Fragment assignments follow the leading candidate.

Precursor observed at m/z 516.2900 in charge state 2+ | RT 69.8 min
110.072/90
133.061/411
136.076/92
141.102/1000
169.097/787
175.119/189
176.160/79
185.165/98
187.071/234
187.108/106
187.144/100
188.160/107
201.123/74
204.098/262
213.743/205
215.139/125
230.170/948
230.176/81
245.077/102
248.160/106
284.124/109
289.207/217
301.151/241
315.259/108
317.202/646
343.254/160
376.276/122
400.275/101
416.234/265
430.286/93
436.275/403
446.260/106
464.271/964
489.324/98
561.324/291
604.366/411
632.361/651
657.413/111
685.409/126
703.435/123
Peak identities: 133.061: y1; 204.098: y2; 301.151: y3; 317.202: b1; 464.271: b2; 561.324: b3; 632.361: b4; 187.071: y2-NH3; 284.124: y3-NH3; 446.260: b2-H2O; 289.207: a1; 436.275: a2; 604.366: a4; 141.102: int. PA-CO; 169.097: int. PA; 230.170: intact tag
Top hit: (tmt)-SFPAVPAN 99%
Precursor error: +0.4 ppm; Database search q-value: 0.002; Source protein: Vitellogenin-1 (Yp1, P02843); Protein positions: 364-371; Neutral mass: 1030.565 Da

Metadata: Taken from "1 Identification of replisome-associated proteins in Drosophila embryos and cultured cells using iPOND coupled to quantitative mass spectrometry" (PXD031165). This sample is of Drosophila melanogaster origin. The peptides come from proteins digested with trypsin. Fragmentation method: HCD.